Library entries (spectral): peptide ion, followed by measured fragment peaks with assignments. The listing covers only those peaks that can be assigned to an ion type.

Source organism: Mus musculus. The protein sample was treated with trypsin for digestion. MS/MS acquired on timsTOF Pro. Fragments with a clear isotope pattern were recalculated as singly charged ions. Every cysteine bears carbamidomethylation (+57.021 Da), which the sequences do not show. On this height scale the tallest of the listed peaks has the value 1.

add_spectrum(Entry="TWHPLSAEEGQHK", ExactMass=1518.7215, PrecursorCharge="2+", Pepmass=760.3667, peaks=[
    (260.1343,0.02,"a2"),
    (324.1468,0.02,"int(WH)"),
    (407.1752,0.03,"b3-H2O"),
    (425.1914,0.40,"b3"),
    (469.2459,0.07,"y4"),
    (701.3361,0.02,"y12-NH3^2"),
    (751.8616,0.05,"p-NH3^2"),
    (798.3727,0.07,"y7"),
    (885.4007,0.05,"y8"),
    (998.4872,0.02,"y9"),
    (1051.4786,0.02,"b9"),
    (1095.5428,0.69,"y10"),
    (1214.5872,0.18,"y11-H2O"),
    (1232.6029,0.44,"y11"),
    (1519.7305,1.00,"p")
])
How sure: 0.99

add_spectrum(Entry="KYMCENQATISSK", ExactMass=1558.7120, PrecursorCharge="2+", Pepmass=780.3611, peaks=[
    (303.1658,0.04,"y3-H2O"),
    (405.1937,0.03,"b3-H2O"),
    (423.2013,0.03,"b3"),
    (434.2558,0.06,"y4"),
    (535.3065,0.02,"y5"),
    (717.3875,0.04,"y7-NH3"),
    (734.4089,0.07,"y7"),
    (771.8643,0.03,"p-NH3^2"),
    (826.3245,0.03,"b6"),
    (977.4934,0.04,"y9"),
    (1008.3988,0.02,"b8-NH3"),
    (1137.5206,0.08,"y10"),
    (1268.5524,0.08,"y11"),
    (1559.7092,1.00,"p")
])
How sure: 0.99

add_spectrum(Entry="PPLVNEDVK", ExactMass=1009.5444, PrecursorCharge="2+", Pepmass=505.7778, peaks=[
    (246.1796,0.12,"y2"),
    (457.2469,0.19,"y8^2"),
    (490.2485,0.06,"y4"),
    (503.2977,0.05,"b5-H2O"),
    (604.2946,0.12,"y5"),
    (668.3240,0.75,"int(PLVNED)"),
    (703.3605,0.53,"y6"),
    (765.3778,1.00,"b7"),
    (816.4459,0.45,"y7"),
    (913.4958,0.92,"y8")
])
How sure: 0.99